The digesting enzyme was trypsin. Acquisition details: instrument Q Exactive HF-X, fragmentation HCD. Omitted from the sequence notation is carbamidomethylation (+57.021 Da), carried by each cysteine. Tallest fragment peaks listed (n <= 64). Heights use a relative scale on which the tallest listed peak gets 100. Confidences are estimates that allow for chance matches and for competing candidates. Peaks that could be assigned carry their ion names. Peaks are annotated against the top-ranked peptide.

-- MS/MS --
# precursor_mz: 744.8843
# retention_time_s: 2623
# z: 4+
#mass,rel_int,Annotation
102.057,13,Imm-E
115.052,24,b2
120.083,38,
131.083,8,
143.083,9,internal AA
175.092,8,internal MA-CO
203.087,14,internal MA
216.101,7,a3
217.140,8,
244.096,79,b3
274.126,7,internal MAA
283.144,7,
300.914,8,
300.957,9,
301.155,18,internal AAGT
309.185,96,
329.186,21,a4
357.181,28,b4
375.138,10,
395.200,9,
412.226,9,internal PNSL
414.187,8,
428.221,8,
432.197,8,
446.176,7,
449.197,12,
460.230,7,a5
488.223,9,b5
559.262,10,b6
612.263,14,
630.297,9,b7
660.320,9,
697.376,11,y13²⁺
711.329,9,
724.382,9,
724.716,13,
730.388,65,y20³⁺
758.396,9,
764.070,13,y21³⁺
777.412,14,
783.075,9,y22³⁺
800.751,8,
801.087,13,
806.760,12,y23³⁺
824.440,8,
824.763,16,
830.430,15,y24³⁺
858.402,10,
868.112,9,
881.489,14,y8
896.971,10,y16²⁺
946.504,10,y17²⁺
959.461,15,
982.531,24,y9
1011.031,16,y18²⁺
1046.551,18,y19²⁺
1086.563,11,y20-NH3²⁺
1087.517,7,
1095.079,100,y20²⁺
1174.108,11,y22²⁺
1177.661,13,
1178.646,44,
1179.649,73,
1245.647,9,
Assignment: GGEIMAAGTPAEVERNPNSLTGEYLSGKK (firm)
Modified residues: none | Chemical formula: C126H206N36O45S | Error: +14.2 ppm | Explained intensity: 53% | Backbone bonds with an ion: 15 of 28 | Protein: UvrABC system protein A (uvrA, A0A2R7ZYT8) | Location: 568-596 | Protein's organism: Carnobacterium divergens | Precursor neutral mass: 2975.508 Da